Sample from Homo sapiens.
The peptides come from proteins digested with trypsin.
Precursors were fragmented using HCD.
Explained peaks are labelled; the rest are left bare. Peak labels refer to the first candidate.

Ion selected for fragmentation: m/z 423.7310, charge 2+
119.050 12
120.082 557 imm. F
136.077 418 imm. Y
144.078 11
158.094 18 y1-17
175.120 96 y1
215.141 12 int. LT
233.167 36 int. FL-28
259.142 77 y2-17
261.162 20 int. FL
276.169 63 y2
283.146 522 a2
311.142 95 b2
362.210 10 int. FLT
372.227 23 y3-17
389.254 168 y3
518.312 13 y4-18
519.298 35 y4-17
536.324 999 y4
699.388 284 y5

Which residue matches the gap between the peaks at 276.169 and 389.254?
The two peaks differ by 113.085; this matches leucine or isoleucine (L/I), residue mass 113.084.

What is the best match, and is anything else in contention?
FYFLTR
ID confidence: near certain
Alternative assignments: -

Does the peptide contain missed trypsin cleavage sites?
None.

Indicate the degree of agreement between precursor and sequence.
Calculated m/z: 423.7291; error: +4.6 ppm.

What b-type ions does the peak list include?
b2.

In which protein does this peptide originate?
PC-esterase domain-containing protein 1A (PCED1A, Q9H1Q7), residues 110 to 115 (other genes whose proteins hold it: 1).